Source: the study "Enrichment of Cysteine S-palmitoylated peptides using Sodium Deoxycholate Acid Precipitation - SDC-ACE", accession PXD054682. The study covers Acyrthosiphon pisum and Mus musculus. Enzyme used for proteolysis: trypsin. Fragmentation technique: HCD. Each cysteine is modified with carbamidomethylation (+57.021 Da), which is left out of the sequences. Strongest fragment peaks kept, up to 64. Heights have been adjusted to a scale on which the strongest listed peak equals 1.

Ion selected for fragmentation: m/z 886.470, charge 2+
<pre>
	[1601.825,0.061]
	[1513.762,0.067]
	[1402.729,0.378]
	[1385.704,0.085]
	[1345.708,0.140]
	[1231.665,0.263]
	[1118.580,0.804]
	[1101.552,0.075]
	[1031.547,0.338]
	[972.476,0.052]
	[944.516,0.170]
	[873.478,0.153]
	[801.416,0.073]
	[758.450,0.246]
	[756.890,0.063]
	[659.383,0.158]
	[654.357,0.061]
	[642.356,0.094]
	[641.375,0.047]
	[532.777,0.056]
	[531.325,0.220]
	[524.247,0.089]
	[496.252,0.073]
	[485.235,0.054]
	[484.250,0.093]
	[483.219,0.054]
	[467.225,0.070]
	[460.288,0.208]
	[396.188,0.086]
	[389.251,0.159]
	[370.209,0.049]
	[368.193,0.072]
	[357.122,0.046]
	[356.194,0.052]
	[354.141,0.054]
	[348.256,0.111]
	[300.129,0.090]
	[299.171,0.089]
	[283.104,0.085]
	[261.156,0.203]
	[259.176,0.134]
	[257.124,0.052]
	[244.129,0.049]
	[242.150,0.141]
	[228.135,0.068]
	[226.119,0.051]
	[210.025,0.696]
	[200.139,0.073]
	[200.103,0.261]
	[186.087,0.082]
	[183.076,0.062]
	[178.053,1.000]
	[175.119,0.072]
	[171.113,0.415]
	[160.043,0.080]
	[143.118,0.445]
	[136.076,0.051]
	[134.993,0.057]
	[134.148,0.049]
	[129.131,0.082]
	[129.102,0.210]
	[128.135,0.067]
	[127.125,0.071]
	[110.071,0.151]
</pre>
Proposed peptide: AVAQGNLSSADVQAAKNK
Posterior probability: 0.99
Also possible: n/a
Chemical formula: C73H126N24O27
Calculated monoisotopic mass: 1770.9224 Da
Matched intensity: 63%
Protein match: Cytochrome b-c1 complex subunit 2, mitochondrial (Uqcrc2, Q9DB77)
Fragment ions: 129.102: y1-H2O | 143.118: a2 | 171.113: b2 | 186.087: internal QG | 200.103: internal AQ | 200.139: internal AK | 228.135: internal NL | 242.150: b3 | 244.129: y2-NH3 | 257.124: internal AQG | 261.156: y2 | 299.171: internal VAQ | 300.129: internal QGN | 356.194: internal VAQG | 370.209: b4 | 389.251: y3 | 460.288: y4 | 524.247: b6-NH3 | 531.325: y5 | 642.356: y6-NH3 | 654.357: b7 | 659.383: y6 | 756.890: y15-H2O(2+) | 758.450: y7 | 801.416: y16(2+) | 873.478: y8 | 944.516: y9 | 1031.547: y10 | 1101.552: y11-NH3 | 1118.580: y11 | 1231.665: y12 | 1345.708: y13 | 1385.704: y14-NH3 | 1402.729: y14 | 1513.762: y15-NH3 | 1601.825: y16